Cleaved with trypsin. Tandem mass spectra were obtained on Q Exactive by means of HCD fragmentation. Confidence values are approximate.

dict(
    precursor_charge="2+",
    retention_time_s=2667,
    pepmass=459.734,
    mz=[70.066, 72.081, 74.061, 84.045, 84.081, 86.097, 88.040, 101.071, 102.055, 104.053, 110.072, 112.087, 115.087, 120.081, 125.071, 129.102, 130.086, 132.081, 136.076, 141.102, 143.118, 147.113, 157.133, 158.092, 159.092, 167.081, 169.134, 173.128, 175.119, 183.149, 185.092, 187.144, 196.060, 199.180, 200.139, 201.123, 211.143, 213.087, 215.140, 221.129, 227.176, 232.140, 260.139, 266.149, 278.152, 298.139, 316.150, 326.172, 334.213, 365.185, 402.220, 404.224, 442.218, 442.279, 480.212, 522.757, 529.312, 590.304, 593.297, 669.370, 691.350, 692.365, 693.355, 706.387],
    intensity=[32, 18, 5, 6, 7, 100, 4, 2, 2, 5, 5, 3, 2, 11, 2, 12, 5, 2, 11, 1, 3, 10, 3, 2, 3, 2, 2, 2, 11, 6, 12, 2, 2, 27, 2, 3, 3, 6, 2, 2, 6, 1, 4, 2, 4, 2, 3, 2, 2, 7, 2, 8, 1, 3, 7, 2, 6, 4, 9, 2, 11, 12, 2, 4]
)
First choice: DPIIDSMK 99%
Modifications: none | Chemical formula: C39H67N9O14S | Calculated monoisotopic mass: 917.4528 Da | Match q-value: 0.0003
Labelled peaks:
immonium P	70.066
immonium K-NH3	84.081
immonium L/I	86.097
a1	88.040
immonium M	104.053
y1-H2O	129.102
y1-NH3	130.086
y1	147.113
internal PI-CO	183.149
a2	185.092
internal II-CO	199.180
internal PI	211.143
b2	213.087
internal II	227.176
y2	278.152
internal IDS-H2O	298.139
internal IDS	316.150
b3	326.172
y3	365.185
y7²⁺	402.220
y4	480.212
y5	593.297
y6	706.387